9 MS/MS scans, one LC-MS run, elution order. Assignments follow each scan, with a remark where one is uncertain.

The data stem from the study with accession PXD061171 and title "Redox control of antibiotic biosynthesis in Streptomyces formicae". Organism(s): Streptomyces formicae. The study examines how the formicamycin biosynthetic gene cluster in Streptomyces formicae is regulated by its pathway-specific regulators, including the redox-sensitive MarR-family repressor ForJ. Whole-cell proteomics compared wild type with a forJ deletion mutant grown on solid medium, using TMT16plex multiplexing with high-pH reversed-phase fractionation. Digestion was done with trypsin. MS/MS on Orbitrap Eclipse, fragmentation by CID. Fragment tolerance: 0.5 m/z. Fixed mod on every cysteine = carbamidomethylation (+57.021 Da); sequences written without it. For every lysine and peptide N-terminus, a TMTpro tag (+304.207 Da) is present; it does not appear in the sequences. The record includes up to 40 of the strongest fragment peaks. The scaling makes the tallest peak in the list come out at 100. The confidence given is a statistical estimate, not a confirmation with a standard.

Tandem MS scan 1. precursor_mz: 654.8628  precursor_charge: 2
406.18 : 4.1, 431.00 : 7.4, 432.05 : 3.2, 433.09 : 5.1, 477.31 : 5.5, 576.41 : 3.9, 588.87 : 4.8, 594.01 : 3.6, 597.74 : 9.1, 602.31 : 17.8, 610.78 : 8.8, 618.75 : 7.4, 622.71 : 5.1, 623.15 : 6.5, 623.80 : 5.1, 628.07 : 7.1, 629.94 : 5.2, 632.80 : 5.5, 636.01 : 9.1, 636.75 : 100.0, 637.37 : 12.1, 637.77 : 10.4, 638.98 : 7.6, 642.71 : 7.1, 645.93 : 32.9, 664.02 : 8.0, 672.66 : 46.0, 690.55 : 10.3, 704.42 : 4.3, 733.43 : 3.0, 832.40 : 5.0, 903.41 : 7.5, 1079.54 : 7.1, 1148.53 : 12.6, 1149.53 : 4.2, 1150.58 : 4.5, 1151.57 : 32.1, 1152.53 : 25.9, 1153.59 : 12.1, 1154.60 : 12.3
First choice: TAVQQSASGR, 90%
Chemical formula: C47[13C]7H94N16[15N]2O19
Bonds covered: 3 of 9
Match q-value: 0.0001
Protein match: Putative DNA-binding protein (KY5_2055c, A0A291Q6G0)
Protein positions: 6-15
Taxon: Streptomyces formicae
Neutral mass: 1307.711 Da
Order not fixed by the main ion series: A2-V3, Q5-R10
Marked peaks: 406.18 [b1], 576.41 [b3], 645.93 [parent-H2O²⁺], 704.42 [b4], 733.43 [y7], 903.41 [y9]

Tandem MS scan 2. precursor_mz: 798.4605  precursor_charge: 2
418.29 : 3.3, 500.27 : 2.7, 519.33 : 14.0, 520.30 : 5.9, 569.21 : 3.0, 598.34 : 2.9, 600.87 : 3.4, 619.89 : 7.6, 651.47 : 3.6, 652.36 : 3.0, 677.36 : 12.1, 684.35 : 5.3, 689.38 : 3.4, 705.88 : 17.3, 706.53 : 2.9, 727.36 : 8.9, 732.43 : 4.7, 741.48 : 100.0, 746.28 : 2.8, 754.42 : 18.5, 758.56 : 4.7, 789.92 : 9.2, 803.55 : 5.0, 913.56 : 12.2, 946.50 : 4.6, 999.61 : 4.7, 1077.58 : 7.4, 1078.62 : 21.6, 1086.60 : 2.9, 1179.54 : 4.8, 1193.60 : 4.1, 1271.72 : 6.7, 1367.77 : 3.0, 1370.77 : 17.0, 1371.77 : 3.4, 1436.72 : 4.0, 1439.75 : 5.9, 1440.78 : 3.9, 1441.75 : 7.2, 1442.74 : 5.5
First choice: VDPLTDAEK, 55%
Neutral mass: 1594.906 Da
Marked peaks: 519.33 [b2], 520.30 [b2 isotope], 598.34 [b3-H2O], 651.47 [y3], 1077.58 [y7]

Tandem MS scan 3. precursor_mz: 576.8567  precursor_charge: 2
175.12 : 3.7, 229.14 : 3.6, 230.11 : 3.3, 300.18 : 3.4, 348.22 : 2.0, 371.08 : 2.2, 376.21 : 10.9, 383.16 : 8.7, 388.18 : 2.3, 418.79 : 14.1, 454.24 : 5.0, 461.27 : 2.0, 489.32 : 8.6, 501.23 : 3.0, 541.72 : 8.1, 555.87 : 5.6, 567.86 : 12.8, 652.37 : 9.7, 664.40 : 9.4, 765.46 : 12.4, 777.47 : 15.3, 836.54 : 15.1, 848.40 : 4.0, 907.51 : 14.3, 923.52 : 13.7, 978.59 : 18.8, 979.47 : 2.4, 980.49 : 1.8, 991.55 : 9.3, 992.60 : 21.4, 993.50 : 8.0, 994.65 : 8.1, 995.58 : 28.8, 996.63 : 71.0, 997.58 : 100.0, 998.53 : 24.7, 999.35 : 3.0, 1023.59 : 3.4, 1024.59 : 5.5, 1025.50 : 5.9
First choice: ALYLAAAR, 99%
Chemical formula: C47[13C]7H90N12[15N]2O13
Bonds covered: 7 of 7
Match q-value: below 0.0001
Neutral mass: 1151.699 Da
Order not fixed by the main ion series: none
Marked peaks: 175.12 [y1], 229.14 [y2-NH3], 300.18 [y3-NH3], 348.22 [a1], 376.21 [b1], 388.18 [y4], 461.27 [a2], 489.32 [b2], 501.23 [y5], 567.86 [parent-H2O²⁺], 652.37 [b3], 664.40 [y6], 765.46 [b4], 777.47 [y7], 836.54 [b5], 907.51 [b6], 978.59 [b7], 979.47 [b7 isotope]

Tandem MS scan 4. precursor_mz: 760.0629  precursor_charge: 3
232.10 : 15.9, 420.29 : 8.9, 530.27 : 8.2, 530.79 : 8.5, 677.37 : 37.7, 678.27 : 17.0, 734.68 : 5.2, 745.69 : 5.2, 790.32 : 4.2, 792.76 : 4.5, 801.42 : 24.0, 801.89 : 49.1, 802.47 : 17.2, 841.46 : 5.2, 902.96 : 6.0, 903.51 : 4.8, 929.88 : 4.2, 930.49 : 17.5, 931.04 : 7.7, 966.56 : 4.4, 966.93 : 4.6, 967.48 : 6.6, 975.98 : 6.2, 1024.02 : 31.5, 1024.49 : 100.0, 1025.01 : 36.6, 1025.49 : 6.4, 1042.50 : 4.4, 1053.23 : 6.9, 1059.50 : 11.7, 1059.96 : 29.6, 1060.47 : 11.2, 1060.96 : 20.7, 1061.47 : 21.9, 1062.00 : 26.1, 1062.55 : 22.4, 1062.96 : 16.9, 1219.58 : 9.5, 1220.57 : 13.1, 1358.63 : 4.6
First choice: DAADILRPVFDATGGQDGR, 90%
Chemical formula: C91[13C]7H157N27[15N]2O33
Bonds covered: 8 of 18
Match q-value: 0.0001
Protein match: Transaldolase (tal, A0A291Q5R4)
Protein positions: 87-105
Taxon: Streptomyces formicae
Neutral mass: 2277.167 Da
Order not fixed by the main ion series: A2-D4, P8-G15, G18-R19
Marked peaks: 232.10 [y2], 420.29 [b1], 530.79 [b7²⁺], 677.37 [b4], 678.27 [b4 isotope], 790.32 [b5], 801.89 [y15²⁺], 902.96 [b15²⁺], 903.51 [b6], 929.88 [y18²⁺], 966.56 [b16²⁺], 1024.49 [b17²⁺], 1042.50 [b7-NH3], 1059.50 [b7], 1219.58 [y12], 1358.63 [y13-NH3]

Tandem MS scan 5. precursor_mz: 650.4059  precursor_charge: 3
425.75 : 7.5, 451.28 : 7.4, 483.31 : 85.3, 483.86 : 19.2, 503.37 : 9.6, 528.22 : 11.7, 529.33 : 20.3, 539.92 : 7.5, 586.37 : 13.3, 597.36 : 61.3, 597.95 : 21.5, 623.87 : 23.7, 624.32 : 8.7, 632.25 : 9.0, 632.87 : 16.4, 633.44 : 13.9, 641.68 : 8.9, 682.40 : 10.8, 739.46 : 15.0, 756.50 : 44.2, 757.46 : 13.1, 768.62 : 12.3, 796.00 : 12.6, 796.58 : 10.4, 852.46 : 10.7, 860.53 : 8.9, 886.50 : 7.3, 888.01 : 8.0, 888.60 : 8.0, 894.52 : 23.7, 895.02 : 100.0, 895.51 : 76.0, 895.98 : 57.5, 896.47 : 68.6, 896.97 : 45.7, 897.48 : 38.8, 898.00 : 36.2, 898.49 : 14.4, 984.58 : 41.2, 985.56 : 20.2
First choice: KLDLDAVGGILAR, 99%
Chemical formula: C75[13C]14H155N19[15N]4O24
Bonds covered: 10 of 12
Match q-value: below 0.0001
Protein match: ATP-dependent 6-phosphofructokinase (pfkA, A0A291Q1J8)
Protein positions: 51-63
Taxon: Streptomyces formicae
Neutral mass: 1948.196 Da
Order not fixed by the main ion series: K1-L2, G9-I10
Marked peaks: 425.75 [b2²⁺], 483.31 [b3²⁺], 529.33 [y5], 539.92 [b4²⁺], 586.37 [y6], 597.36 [b5²⁺], 623.87 [b6-H2O²⁺], 632.87 [b6²⁺], 682.40 [b7²⁺], 739.46 [b9²⁺ or y8-NH3], 756.50 [y8], 757.46 [y8 isotope], 796.00 [b10²⁺], 852.46 [b11²⁺], 888.01 [b12²⁺], 984.58 [y10], 985.56 [y10 isotope]

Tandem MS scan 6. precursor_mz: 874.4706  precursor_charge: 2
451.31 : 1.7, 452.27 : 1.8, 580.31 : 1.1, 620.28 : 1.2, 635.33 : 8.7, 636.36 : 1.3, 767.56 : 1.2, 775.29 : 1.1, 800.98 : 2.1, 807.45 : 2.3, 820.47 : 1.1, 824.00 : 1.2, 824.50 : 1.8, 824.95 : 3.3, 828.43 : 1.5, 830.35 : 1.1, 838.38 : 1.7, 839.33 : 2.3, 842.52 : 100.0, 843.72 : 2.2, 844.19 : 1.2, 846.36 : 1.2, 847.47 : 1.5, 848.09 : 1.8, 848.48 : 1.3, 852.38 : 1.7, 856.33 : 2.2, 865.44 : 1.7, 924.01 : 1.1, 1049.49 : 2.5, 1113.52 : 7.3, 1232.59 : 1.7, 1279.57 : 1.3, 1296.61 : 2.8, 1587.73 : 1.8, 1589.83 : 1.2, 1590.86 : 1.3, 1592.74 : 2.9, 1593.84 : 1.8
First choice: FGAM[+15.9949]TLGDFLVTR, 90%
Chemical formula: C73[13C]7H127N17[15N]2O22S
Bonds covered: 3 of 12
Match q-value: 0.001
Protein match: Mycothiol-dependent maleylpyruvate isomerase metal-binding domain-containing protein (KY5_3890c, A0A291QBG1)
Protein positions: 137-149
Taxon: Streptomyces formicae
Neutral mass: 1746.927 Da
Order not fixed by the main ion series: G2-L6, G7-D8, F9-R13
Marked peaks: 635.33 [y5], 636.36 [y5 isotope], 807.45 [y7], 1113.52 [b8], 1296.61 [y12]

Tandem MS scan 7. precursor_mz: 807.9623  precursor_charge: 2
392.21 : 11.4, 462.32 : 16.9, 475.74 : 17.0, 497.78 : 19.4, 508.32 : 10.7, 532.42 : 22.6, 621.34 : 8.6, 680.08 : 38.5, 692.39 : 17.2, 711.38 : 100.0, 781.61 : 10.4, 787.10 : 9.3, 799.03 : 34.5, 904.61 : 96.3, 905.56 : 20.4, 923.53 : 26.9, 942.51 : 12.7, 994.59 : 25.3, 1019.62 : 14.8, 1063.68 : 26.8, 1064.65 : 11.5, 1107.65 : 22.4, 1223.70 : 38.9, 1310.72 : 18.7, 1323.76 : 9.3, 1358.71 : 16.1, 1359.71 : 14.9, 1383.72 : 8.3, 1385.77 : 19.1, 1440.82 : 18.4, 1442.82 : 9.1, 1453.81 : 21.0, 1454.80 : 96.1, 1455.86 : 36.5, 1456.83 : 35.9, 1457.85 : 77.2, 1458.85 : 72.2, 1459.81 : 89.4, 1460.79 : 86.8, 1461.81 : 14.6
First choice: SGFDVIALSFVR, 99%
Chemical formula: C69[13C]7H120N16[15N]2O20
Bonds covered: 7 of 11
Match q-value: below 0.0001
Protein match: Pyruvate kinase (KY5_1972c, A0A291Q5B4)
Protein positions: 183-194
Taxon: Streptomyces formicae
Neutral mass: 1613.910 Da
Order not fixed by the main ion series: G2-F3, V5-I6, S9-V11
Marked peaks: 392.21 [b1], 508.32 [y4], 621.34 [y5], 692.39 [y6], 711.38 [b4], 799.03 [parent-H2O²⁺], 904.61 [y8], 923.53 [b6], 994.59 [b7], 1019.62 [y9], 1107.65 [b8], 1223.70 [y11], 1323.76 [b10-H2O], 1440.82 [b11]

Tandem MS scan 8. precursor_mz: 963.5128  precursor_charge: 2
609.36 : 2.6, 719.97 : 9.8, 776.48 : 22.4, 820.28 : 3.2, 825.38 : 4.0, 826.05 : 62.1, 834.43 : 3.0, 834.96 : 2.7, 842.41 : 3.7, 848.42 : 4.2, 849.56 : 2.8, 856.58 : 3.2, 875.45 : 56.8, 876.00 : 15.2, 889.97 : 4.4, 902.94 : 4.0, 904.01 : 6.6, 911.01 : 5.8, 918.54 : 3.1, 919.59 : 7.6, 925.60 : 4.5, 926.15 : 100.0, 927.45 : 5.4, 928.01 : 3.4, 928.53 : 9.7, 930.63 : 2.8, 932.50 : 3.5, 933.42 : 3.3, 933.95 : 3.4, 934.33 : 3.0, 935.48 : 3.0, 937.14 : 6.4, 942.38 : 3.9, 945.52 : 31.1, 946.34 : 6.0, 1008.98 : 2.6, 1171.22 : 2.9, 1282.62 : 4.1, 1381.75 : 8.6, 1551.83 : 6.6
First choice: VWFSDDEVVGLVVTG, 60%
Neutral mass: 1925.011 Da
Marked peaks: 1282.62 [b8], 1381.75 [b9], 1551.83 [b11]

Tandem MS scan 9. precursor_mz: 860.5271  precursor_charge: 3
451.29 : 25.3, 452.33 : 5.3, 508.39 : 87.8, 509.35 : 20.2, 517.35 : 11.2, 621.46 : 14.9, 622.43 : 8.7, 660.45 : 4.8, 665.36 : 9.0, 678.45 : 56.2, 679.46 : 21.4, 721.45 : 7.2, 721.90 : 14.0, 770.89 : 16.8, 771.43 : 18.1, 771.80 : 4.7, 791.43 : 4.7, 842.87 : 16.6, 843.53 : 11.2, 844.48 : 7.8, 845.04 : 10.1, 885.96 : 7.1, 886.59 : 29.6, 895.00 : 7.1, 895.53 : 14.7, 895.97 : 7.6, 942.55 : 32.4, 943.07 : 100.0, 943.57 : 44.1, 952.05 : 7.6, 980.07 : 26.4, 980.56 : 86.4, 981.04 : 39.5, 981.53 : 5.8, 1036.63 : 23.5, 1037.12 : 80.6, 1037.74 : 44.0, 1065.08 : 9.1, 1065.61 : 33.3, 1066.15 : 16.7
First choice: IVPLTGSLNEIVFTLGLGK, 90%
Chemical formula: C108[13C]14H205N23[15N]4O32
Bonds covered: 9 of 18
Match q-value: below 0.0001
Protein match: Heme ABC transporter, cell surface heme and hemoprotein receptor HmuT (KY5_2270, A0A291Q6W2)
Protein positions: 77-95
Taxon: Streptomyces formicae
Neutral mass: 2578.559 Da
Order not fixed by the main ion series: I1-V2, P3-E10, F13-T14
Marked peaks: 451.29 [y1], 452.33 [y1 isotope], 508.39 [y2], 509.35 [y2 isotope], 517.35 [b2], 621.46 [y3], 660.45 [y4-H2O], 665.36 [b10²⁺], 678.45 [y4], 679.46 [y4 isotope], 721.90 [b11²⁺], 771.43 [b12²⁺], 791.43 [y5], 885.96 [b14-H2O²⁺], 895.00 [b14²⁺], 942.55 [b15-H2O²⁺], 952.05 [b15²⁺], 980.56 [b16²⁺], 1037.12 [b17²⁺], 1065.61 [b18²⁺]